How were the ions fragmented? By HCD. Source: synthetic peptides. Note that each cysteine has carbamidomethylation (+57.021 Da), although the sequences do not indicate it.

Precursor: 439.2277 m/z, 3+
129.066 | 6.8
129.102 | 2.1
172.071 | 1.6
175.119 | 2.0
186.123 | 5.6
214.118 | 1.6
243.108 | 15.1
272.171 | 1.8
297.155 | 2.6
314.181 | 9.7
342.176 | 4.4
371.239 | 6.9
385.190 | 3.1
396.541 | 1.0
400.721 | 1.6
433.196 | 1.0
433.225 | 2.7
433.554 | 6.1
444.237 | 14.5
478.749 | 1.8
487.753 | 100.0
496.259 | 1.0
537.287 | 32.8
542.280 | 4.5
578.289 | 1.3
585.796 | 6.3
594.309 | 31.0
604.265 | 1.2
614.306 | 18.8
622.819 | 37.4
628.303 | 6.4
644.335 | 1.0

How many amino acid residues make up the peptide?
13 residues in total.

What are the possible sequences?
AGNVSSRSGEPVR
Confidence in the match: near certain, 99%

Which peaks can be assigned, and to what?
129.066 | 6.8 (b(2))
129.102 | 2.1 (unknown)
172.071 | 1.6 (internal GN)
175.119 | 2.0 (y(1))
186.123 | 5.6 (y(3)(2+))
214.118 | 1.6 (internal NV)
243.108 | 15.1 (b(3))
272.171 | 1.8 (unknown)
297.155 | 2.6 (unknown)
314.181 | 9.7 (a(4))
342.176 | 4.4 (b(4))
371.239 | 6.9 (y(3))
385.190 | 3.1 (unknown)
396.541 | 1.0 (y(11)(3+))
400.721 | 1.6 (y(7)(2+))
433.196 | 1.0 (unknown)
433.225 | 2.7 (parent-H2O(3+))
433.554 | 6.1 (parent-NH3(3+))
444.237 | 14.5 (y(8)(2+))
478.749 | 1.8 (y(9)-H2O(2+))
487.753 | 100.0 (y(9)(2+))
496.259 | 1.0 (unknown)
537.287 | 32.8 (y(10)(2+))
542.280 | 4.5 (unknown)
578.289 | 1.3 (unknown)
585.796 | 6.3 (y(11)-NH3(2+))
594.309 | 31.0 (y(11)(2+))
604.265 | 1.2 (unknown)
614.306 | 18.8 (y(12)-NH3(2+))
622.819 | 37.4 (y(12)(2+))
628.303 | 6.4 (unknown)
644.335 | 1.0 (y(6))